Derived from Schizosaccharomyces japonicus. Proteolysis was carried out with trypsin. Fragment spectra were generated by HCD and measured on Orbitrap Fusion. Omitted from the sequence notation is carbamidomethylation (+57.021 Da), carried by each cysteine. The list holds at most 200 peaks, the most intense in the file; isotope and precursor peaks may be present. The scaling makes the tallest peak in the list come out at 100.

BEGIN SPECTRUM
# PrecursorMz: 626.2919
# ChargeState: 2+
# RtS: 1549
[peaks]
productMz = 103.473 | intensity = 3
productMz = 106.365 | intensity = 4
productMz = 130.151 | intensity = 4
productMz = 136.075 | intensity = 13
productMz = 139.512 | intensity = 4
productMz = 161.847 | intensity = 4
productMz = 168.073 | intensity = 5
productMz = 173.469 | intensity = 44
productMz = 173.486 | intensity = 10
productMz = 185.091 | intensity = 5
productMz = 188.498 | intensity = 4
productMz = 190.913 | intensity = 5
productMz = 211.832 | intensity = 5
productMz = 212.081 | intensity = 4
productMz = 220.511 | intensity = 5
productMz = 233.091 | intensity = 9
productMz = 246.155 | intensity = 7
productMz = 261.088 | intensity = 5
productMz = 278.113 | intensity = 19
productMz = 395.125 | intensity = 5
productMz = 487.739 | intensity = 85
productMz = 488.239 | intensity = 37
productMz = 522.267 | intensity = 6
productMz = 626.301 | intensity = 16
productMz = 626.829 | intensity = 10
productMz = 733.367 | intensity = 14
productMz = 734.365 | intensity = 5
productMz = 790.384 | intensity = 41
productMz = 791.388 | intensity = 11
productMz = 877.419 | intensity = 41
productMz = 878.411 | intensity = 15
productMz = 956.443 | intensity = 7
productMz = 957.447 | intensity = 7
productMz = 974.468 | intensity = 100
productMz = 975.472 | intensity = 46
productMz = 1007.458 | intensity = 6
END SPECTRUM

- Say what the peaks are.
  246.155	y2 +AR
522.267	y4 +FE
733.367	y6 +PN
790.384	y7 +G
877.419	y8 +S
974.468	y9 +P
487.739	y9++
278.113	b2 +YN
957.447	y9-NH3
261.088	b2-NH3
185.091	int(PS)
136.075	immonium Y
488.239	y9++ M+1
734.365	y6 M+1
791.388	y7 M+1
975.472	y9 M+1

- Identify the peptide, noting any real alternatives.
  YNPSGPNFEAR [near certain, 99%]

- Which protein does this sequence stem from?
  cystathionine gamma-synthase (met3, B6K3B8), residues 506 to 516.

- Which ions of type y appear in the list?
  y2, y4, y6, y7, y8 and y9.

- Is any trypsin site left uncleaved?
  No missed cleavages.

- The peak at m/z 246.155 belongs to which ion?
  Ion: y2. m/z: 246.155. Corresponds to the last 2 residues (AR), charge 1+.